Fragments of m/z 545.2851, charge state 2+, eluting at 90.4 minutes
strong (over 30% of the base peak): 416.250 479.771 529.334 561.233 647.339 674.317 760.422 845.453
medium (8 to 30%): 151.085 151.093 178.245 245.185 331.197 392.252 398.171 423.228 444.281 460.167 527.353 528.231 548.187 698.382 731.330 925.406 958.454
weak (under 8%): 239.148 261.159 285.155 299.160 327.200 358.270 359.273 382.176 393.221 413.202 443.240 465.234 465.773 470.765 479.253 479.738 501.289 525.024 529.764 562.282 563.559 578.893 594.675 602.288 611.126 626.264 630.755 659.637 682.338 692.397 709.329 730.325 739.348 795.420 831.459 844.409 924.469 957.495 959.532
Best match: YYAYIGNIL
ID confidence: 99%
Mods: none | Chemical formula: C54H76N10O14 | Monoisotopic mass: 1088.5542 Da | Mass error: +1.3 ppm | From protein: Cysteine and tyrosine-rich protein 1 (CYYR1, Q96J86) | Taxon: Homo sapiens | Neutral mass: 1088.556 Da
Matched peaks:
529.334 y5
674.317 b5
561.233 b4
416.250 y4
245.185 y2
398.171 b3
285.155 internal-IGN
692.397 y6

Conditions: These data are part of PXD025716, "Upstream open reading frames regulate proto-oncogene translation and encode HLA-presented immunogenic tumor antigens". The specimen is from Homo sapiens. Experimental condition: material: CD34-enriched hematopoietic progenitor cells from mobilized blood; clinical group: benign (no hematological malignancy); extract: HLA class I peptides (W6/32 immunoaffinity); method: nano-LC-MS/MS, Orbitrap Fusion Lumos, CID, positive. A protease was not used on the sample before the peptides were measured. The fragmentation method was CID.